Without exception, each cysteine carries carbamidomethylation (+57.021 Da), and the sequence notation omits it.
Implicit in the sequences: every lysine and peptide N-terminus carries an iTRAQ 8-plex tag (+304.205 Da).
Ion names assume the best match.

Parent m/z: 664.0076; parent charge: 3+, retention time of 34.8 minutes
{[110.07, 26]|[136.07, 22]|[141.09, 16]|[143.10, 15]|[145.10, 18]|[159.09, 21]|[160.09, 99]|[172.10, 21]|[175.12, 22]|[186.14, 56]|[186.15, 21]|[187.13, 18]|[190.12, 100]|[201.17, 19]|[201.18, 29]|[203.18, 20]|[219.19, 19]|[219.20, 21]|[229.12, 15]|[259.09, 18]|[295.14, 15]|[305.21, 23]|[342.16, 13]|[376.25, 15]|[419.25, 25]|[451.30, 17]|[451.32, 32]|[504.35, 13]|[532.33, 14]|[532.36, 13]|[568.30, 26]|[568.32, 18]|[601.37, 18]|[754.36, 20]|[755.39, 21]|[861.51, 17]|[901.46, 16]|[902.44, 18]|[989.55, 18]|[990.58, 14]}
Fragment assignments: y1 = 175.12, y5 = 568.30, y6 = 754.36, y7 = 901.46, b1 = 419.25, b2 = 532.33, b7 = 989.55, y2-NH3 = 295.14, b3-H2O = 601.37, a2 = 504.35, H immonium = 110.07, W immonium = 159.09
Suggested sequence: NLSLGAEVFWAGQHR with an M+1 precursor (very weak)
Observed mass: 1989.001 Da (M+1 peak)

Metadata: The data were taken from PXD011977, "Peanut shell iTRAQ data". The sample was obtained from Arachis hypogaea. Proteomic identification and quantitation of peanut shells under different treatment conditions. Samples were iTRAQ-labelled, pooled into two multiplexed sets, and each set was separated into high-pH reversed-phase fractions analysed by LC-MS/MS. Sample details: run type: fraction series; material: shell; extract: high-pH reversed-phase peptide fraction; itraq channels: mixed treatment conditions. enzyme=trypsin. Measurements were performed with TripleTOF 5600 as the instrument.